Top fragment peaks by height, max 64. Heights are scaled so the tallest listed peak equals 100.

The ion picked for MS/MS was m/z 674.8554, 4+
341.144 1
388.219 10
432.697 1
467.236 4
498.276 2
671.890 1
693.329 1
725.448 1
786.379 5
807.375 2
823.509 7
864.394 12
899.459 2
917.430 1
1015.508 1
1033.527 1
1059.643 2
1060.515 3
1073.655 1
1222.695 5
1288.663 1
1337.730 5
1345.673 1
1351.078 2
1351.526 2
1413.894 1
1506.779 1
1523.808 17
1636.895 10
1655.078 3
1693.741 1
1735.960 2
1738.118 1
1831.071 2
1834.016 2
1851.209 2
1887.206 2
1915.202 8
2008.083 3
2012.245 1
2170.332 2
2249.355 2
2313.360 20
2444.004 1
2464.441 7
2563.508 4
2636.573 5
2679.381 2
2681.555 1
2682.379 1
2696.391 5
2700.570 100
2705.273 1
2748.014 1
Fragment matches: y4 = 498.276; y7 +VLL = 823.509; y9 +HV = 1059.643; y10 +Y = 1222.695; y11 +D = 1337.730; y12 +W = 1523.808; y13 +I = 1636.895; y14 +V = 1735.960; b4 = 467.236; b6 +PE = 693.329; b7 +N = 807.375; b8 +G = 864.394; b8++ = 432.697; b10 +PV = 1060.515; y12-NH3 = 1506.779; prec = 2696.391; internal PEN = 341.144
Candidate: (-17.03)-QQARPENGPVIWDYHVVLLHVSR, probability 0.99
PTMs: cyclisation to pyroglutamate on the N-terminus | Calculated mass: 2695.3983 Da | Bond coverage: 12 of 22 | From protein: Protein N-terminal glutamine amidohydrolase (Ntaq1, Q80WB5) | Protein positions: 69-91 | Protein's organism: Mus musculus | Measured neutral mass: 2695.392 Da | Residues whose order the peaks leave open: Q1-R4, P5-E6, H15-V16, V17-L19, H20-R23

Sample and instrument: The sample material stems from Mus musculus. Experimental condition: treatment: proximity-dependent biotinylation of Lima1 interactors; extract: anti-biotin antibody enrichment of biotinylated peptides. Protease for the digest: trypsin. Mass spectrometer: timsTOF Pro. Fragment peaks have been charge-reduced to 1+ wherever their charge could be determined.